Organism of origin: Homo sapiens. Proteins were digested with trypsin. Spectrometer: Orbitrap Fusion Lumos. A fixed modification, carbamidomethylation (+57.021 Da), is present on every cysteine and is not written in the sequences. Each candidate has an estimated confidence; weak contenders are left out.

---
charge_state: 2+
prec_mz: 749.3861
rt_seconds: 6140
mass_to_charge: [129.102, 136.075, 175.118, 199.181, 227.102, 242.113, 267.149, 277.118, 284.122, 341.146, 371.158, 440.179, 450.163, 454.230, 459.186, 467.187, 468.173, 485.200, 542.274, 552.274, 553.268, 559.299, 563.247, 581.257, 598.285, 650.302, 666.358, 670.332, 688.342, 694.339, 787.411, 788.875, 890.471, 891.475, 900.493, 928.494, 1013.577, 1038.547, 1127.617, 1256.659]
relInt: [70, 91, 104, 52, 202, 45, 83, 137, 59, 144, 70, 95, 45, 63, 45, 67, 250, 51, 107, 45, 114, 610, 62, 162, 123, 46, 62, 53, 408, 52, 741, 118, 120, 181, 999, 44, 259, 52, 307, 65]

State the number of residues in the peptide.
The peptide is 13 residues long.

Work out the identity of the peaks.
175.12 = y1; 227.10 = int. PE; 242.11 = b3; 284.12 = int. GPE; 341.15 = int. PEN; 371.16 = b4; 454.23 = int. PENL; 467.19 = b5-H2O; 468.17 = b5-NH3; 485.20 = b5; 542.27 = y4-NH3; 559.30 = y4; 581.26 = b6-NH3; 598.29 = b6; 670.33 = y5-H2O; 688.34 = y5; 694.34 = b7-NH3; 787.41 = y6; 900.49 = y7; 1013.58 = y8; 1127.62 = y9; 1256.66 = y10

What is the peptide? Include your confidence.
SGPENLLVEPWTR (99%)

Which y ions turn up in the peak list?
y1, y4, y5, y6, y7, y8, y9 and y10.

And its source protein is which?
Zinc finger ZZ-type and EF-hand domain-containing protein 1 (ZZEF1, O43149), residues 544 to 556.